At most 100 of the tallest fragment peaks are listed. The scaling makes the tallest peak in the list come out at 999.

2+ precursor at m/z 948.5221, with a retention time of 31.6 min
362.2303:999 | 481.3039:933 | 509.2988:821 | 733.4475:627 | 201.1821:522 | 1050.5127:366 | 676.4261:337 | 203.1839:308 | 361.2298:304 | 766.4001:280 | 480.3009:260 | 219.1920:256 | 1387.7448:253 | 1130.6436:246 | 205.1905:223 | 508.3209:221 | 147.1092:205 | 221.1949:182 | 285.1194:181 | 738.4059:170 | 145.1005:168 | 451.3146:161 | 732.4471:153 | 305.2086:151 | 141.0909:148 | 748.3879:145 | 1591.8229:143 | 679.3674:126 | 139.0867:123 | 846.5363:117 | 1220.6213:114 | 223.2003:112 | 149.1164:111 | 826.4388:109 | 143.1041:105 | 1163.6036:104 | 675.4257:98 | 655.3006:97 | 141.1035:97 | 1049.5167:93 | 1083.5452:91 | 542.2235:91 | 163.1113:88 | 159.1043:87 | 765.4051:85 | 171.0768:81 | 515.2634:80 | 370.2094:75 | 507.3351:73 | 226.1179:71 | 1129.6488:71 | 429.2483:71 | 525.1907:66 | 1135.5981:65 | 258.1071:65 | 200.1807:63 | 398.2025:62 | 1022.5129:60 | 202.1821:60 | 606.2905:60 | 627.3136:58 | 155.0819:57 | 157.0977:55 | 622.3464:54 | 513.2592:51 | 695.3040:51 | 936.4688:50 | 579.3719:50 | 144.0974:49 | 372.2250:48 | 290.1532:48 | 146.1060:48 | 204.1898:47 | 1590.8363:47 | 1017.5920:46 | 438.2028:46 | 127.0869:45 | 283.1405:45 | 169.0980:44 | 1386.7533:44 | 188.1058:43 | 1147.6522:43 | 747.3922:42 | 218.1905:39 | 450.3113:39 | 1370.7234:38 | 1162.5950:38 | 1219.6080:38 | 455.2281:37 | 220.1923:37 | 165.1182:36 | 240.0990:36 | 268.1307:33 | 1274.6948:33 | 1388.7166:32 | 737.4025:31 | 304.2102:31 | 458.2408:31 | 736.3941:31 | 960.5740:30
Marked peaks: 451.3146 = y1 +K(itraq8) | 579.3719 = y3 +AG | 676.4261 = y4 +P | 733.4475 = y5 +G | 846.5363 = y6 +I | 960.5740 = y7 +N | 1017.5920 = y8 +G | 1130.6436 = y9 +P(ox) | 1274.6948 = y11 +GS | 1387.7448 = y12 +P(ox) | 362.2303 = b1 +(itraq8)-G | 509.2988 = b2 +F | 622.3464 = b3 +P(ox) | 679.3674 = b4 +G | 766.4001 = b5 +S | 936.4688 = b7 +P(ox)G | 1050.5127 = b8 +N | 1163.6036 = b9 +I | 1220.6213 = b10 +G | 1388.7166 = b12 +PA | 748.3879 = b5-H2O | 481.3039 = a2 | 738.4059 = a5 | 1022.5129 = a8 | 1135.5981 = a9 | 127.0869 = int(GP-CO) | 155.0819 = int(GP) | 169.0980 = int(PA) | 171.0768 = int(P(ox)G) | 226.1179 = int(GPA) | 240.0990 = int(P(ox)GS-H2O) | 258.1071 = int(P(ox)GS) | 283.1405 = int(GPAG) | 285.1194 = int(P(ox)GN) | 398.2025 = int(P(ox)GNI) | 305.2086 = intact tag
Suggested sequence: (itraq8)-GFP(ox)GSP(ox)GNIGPAGK(itraq8) (high)
Modifications: an iTRAQ 8-plex tag on the N-terminus, oxidation on P3, oxidation on P6 and an iTRAQ 8-plex tag on K14 | Molecular formula: C70[13C]14H134N22[15N]2O25 | Monoisotopic mass: 1895.0362 Da | Intensity explained: 53% | Backbone bonds with an ion: 13 of 13

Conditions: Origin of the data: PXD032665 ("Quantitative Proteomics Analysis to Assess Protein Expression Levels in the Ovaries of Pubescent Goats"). Sample organism: Capra hircus. Digestion enzyme: trypsin. Instrument: Q Exactive HF.